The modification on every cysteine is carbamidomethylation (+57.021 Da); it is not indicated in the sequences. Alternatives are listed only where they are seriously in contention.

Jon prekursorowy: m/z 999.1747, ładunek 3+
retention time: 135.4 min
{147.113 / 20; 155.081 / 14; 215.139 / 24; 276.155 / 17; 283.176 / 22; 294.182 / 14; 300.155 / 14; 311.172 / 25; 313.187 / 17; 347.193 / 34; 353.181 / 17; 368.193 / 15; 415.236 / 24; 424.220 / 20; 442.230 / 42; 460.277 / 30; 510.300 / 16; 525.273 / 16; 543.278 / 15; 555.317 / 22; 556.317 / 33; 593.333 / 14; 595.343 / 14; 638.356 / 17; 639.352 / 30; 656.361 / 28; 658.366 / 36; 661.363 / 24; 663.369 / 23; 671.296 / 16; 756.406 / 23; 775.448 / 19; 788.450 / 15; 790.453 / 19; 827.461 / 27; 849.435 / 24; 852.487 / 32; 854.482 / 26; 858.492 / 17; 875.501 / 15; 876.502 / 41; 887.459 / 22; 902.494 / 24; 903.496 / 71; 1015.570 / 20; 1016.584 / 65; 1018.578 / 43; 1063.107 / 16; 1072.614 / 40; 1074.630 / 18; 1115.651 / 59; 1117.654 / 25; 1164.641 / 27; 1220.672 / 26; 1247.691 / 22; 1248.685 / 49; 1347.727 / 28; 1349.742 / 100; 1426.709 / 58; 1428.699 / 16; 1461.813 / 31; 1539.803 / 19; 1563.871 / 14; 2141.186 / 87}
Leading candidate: no confident match

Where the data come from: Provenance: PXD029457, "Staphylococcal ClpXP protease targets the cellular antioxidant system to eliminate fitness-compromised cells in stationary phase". Taxon: Staphylococcus aureus. Protein cleavage by trypsin. Acquired on Orbitrap Fusion Lumos.